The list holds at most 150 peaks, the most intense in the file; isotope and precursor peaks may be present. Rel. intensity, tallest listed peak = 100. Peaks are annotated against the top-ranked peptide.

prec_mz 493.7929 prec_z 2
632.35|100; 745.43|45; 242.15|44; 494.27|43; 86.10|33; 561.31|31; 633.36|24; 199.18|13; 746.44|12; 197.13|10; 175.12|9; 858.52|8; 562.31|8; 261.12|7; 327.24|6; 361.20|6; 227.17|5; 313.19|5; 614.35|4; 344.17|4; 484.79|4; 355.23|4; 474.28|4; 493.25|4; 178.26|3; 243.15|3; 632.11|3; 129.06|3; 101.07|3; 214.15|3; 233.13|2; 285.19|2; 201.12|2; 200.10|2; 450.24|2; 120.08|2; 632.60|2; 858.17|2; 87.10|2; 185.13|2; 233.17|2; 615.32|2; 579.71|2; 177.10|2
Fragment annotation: 86.10 [immonium L/I], 87.10 [immonium L/I isotope], 101.07 [a2], 129.06 [b2], 175.12 [y1], 185.13 [int. AL], 199.18 [int. LI-28], 214.15 [a3], 227.17 [int. LI], 242.15 [b3], 243.15 [b3 isotope], 327.24 [a4], 344.17 [y2-17], 355.23 [b4], 361.20 [y2], 474.28 [y3], 484.79 [precursor-18(2+)], 561.31 [y4], 614.35 [y5-18], 615.32 [y5-17], 632.35 [y5], 633.36 [y5 isotope], 745.43 [y6], 746.44 [y6 isotope], 858.52 [y7]
Assignment: GALIASLWR
How sure: high
Chemical formula: C46H75N13O11
Cleavages seen: 7 of 8
Residues whose order the peaks leave open: G1-A2

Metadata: The sample: organism: Saccharomyces cerevisiae. Digested with trypsin. Ion dissociation was performed by HCD.